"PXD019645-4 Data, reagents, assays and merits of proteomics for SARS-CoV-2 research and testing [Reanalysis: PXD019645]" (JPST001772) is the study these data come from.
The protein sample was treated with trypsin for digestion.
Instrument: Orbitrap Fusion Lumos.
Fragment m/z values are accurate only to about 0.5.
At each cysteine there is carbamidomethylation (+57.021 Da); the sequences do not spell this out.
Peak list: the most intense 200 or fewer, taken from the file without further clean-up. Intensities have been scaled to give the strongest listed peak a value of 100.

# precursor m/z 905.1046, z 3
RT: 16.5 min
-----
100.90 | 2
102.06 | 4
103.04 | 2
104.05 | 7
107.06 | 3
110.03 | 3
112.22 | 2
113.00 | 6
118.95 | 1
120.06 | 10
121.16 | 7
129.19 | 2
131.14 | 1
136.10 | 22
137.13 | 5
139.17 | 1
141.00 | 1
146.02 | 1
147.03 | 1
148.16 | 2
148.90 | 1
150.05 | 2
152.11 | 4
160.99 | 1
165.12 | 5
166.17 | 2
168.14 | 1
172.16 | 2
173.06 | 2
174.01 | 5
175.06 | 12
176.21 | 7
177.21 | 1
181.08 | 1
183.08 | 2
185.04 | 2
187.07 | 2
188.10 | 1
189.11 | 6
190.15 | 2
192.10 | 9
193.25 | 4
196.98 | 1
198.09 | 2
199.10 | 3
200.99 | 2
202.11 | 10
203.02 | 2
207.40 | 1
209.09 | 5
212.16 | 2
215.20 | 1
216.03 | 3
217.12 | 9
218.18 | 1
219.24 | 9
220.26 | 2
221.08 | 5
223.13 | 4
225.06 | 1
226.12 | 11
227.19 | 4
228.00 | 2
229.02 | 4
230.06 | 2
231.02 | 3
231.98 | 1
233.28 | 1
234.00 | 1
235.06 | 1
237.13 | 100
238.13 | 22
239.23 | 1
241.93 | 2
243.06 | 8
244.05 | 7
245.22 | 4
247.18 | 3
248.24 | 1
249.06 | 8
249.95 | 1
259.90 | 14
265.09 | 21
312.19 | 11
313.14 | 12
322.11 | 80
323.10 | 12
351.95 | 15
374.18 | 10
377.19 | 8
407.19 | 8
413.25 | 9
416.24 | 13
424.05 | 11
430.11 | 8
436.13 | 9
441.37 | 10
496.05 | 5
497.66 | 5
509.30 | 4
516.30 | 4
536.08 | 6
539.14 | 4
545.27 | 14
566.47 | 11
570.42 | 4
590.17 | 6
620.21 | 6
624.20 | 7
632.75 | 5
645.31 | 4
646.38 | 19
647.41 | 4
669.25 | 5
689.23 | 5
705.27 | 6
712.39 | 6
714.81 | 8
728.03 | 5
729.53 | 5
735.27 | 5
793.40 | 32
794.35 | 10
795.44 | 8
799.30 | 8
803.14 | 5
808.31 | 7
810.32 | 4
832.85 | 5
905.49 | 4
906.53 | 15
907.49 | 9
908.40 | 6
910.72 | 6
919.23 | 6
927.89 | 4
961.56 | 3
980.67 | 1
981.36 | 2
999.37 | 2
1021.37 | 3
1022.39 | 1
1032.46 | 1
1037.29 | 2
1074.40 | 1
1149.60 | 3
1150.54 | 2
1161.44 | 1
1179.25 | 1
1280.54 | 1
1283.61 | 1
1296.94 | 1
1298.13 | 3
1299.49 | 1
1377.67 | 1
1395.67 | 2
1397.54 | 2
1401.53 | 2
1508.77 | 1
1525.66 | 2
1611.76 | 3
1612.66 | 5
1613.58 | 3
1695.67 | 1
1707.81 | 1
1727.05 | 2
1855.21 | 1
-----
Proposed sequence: TYGMLYMQNSEVFQDLFTELKR [0.99]
Mass error: -0.3 ppm
Explained intensity: 37%
Measured neutral mass: 2712.292 Da
Stretches of unproven order: T1-Y2, M4-N9, S10-E11, V12-F13, Q14-L16
Peak identities:
104.05  imm(M)
120.06  imm(F)
136.10  imm(Y)
152.11  y2²⁺
175.06  y1
237.13  a2
265.09  b2
322.11  b3
416.24  y3
436.13  b4-NH3
545.27  y4
646.38  y5
647.41  y5+i
793.40  y6
794.35  y6+i
1149.60  y9
1150.54  y9+i
1395.67  y11
1611.76  y13